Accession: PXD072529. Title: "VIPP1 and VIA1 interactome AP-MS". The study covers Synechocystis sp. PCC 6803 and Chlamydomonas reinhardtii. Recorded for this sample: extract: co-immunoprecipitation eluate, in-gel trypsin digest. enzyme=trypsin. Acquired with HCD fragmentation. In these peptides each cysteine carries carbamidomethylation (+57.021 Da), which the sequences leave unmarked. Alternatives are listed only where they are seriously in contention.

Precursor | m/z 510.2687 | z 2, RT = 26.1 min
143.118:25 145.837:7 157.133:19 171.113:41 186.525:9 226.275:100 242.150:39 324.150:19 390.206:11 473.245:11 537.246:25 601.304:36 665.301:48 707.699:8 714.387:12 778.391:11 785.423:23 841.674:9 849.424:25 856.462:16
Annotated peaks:
y4+ 390.206
y5+ 537.246
y6+ 665.301
y7+ 778.391
y8+ 849.424
b2+ 171.113
b3+ 242.150
y5-CH4SO+ 473.245
y6-CH4SO+ 601.304
y6-H2O++ 324.150
y7-CH4SO+ 714.387
y8-CH4SO+ 785.423
y9-CH4SO+ 856.462
a2+ 143.118
Candidate: VAAIQM(+15.99)TGGR [very strong]
PTMs: oxidation on M6
Elemental formula: C41H74N14O14S
Error: -0.1 ppm
Matched intensity: 69%
Bonds covered: 5 of 9
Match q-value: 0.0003
Observed mass: 1018.523 Da
Residues the ladder does not order: V1-A2, T7-R10